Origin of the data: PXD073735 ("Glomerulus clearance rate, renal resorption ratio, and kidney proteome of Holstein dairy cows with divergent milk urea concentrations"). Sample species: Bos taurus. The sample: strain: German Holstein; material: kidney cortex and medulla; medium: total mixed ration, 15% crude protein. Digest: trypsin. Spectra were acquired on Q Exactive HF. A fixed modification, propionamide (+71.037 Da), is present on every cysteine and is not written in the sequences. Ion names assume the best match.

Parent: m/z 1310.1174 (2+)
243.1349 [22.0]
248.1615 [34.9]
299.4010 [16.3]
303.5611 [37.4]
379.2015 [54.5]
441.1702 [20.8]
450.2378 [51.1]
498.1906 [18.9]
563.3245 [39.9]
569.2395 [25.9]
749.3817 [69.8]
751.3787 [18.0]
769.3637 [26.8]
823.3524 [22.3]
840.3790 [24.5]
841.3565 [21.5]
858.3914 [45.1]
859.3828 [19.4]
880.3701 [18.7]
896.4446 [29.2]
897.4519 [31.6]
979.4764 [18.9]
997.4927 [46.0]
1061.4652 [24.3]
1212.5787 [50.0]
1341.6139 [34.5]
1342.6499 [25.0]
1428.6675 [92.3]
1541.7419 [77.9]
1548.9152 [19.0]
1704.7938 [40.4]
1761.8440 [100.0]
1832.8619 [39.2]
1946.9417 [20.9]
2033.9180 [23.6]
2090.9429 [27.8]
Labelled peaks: y2 +TK 248.1615, y3 +M 379.2015, y4 +A 450.2378, y5 +L 563.3245, y7 +GE 749.3817, y8 +F 896.4446, y9 +T 997.4927, y11 +SQ 1212.5787, y12 +E 1341.6139, y13 +S 1428.6675, y14 +L 1541.7419, y15 +Y 1704.7938, y16 +G 1761.8440, y17 +A 1832.8619, y18 +N 1946.9417, y19 +S 2033.9180, y20 +G 2090.9429, b9 858.3914, y9-H2O 979.4764, b9-H2O 840.3790, b9-NH3 841.3565, b11-NH3 1061.4652, internal-IE 243.1349, y8 iso1 897.4519
Top candidate: TGIEQGSNAGYLSESQTFGELAMTK [secure, 99%]
Formula: C111H175N29O42S
Calculated mass: 2618.2170 Da
Protein: Trifunctional enzyme subunit alpha, mitochondrial (HADHA, Q3SZ00)
Species: Bos taurus
Precursor neutral mass: 2618.220 Da
Order taken from the database: T1-Q5, S15-Q16, G19-E20, T24-K25